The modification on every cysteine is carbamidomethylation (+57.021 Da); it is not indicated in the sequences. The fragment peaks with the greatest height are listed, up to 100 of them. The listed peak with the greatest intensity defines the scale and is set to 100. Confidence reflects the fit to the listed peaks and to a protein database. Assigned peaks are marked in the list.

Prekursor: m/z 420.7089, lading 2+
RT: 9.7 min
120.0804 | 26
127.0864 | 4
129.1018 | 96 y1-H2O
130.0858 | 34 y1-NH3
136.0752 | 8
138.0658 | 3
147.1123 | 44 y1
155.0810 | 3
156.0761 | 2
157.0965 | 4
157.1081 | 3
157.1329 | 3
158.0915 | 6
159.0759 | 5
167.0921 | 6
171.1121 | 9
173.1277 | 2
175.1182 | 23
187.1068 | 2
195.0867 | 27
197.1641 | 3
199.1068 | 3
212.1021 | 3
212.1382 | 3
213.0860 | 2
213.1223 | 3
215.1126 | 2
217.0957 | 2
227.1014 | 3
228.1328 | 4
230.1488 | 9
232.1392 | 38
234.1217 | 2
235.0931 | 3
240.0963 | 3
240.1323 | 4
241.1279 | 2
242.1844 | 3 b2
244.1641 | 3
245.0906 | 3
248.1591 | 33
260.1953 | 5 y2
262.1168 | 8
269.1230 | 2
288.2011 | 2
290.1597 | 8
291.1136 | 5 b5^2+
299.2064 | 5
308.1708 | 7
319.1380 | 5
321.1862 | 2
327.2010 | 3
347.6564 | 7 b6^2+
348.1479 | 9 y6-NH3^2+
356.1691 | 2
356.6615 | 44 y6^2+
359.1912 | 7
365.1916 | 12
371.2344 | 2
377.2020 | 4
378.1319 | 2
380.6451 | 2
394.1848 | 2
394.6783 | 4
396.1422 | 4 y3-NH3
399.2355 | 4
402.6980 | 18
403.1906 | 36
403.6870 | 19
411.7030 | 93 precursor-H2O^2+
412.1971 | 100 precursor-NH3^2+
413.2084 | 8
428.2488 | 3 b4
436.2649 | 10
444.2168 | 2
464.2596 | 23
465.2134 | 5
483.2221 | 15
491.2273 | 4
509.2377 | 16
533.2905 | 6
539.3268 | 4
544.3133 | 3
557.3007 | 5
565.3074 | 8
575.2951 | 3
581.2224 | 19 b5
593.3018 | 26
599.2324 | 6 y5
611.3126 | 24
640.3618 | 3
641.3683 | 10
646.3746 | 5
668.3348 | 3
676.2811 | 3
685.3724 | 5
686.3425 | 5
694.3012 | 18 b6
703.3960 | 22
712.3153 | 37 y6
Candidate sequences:
1. KLEGDLK and a calcium ion in place of two protons (+37.947 Da), position not fixed by the fragments - probable
Precursor neutral mass: 839.403 Da

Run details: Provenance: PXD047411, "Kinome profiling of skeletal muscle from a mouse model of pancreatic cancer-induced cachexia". The sample was prepared from Mus musculus. The study examines how pancreatic cancer-induced cachexia changes the active kinome of skeletal muscle. Mice received orthotopic pancreatic cancer cells or a sham surgery. Quadriceps muscle was collected when tumour-bearing mice showed cachexia and was profiled by kinase inhibitor bead enrichment and LC-MS/MS. Conditions of this sample: strain: C57BL/6J; material: quadriceps muscle; extract: multiplexed kinase inhibitor bead enrichment. Digestion of the proteins employed trypsin. MS/MS on Q Exactive HF, fragmentation by HCD.